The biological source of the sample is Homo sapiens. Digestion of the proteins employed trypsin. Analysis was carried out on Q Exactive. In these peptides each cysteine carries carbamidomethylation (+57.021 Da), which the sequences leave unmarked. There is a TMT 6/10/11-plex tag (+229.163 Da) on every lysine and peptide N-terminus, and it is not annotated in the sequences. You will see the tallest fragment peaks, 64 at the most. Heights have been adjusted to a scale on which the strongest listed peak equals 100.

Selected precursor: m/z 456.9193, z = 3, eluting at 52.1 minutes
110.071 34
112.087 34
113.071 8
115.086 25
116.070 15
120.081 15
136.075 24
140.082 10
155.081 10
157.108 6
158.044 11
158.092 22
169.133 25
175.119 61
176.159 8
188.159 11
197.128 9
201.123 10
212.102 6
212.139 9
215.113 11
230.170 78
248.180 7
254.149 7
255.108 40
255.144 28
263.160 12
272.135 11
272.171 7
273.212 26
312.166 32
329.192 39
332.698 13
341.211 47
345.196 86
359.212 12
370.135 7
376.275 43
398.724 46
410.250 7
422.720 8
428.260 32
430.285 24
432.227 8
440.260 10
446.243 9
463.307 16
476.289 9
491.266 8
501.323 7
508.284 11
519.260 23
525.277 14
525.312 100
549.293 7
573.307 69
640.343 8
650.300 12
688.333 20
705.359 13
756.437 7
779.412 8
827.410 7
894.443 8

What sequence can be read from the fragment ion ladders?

Taking the precursor at m/z 456.9193 with its charge of 3+, we get a neutral mass of 1367.736 Da.

Start at 19.018 (water plus a proton) and follow the y series from the C-terminus:
y1 175.119: +156.101 = R
y2 272.171: +97.052 = P
y3 329.192: +57.021 = G
y4 428.260: +99.068 = V
y5 525.312: +97.052 = P
Difference between MH+ and the last y ion: 843.43 = a gap, not read here

From the N-terminus, the b series, with one proton (1.007) as its origin:
b1 345.196: +344.189 = D with the terminal +229.16
b3 573.307: +228.111 = maybe D + L/I, or E + V, or M + P; order not shown
b4 688.333: +115.026 = D

From b 688.333, y 525.312 and the neutral mass: 156.11 = R

What the steps support is D{228.111}DRPVGPR; they leave the rest open.

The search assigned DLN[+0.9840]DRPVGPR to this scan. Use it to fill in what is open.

228.111: LN[+0.9840], 228.111 by calculation
Peptide mass: 1367.736 Da (calculated).

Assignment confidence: very strong
What each peak is: 175.119 y1; 272.171 y2; 329.192 y3; 428.260 y4; 525.312 y5; 263.160 y5++; 341.211 y6++; 398.724 y7++; 345.196 b1; 573.307 b3; 688.333 b4; 422.720 b5++; 549.293 b8++; 157.108 y1-H2O; 158.092 y1-NH3; 255.144 y2-NH3; 312.166 y3-NH3; 410.250 y4-H2O; 508.284 y5-NH3; 332.698 y6-NH3++; 779.412 y7-NH3; 894.443 y8-NH3; 827.410 b5-NH3; 430.285 a2; 155.081 internal-GP; 169.133 internal-PV-CO; 197.128 internal-PV; 254.149 internal-PVG; 272.135 internal-DR; 112.087 imm(R-NH3); 230.170 tag ion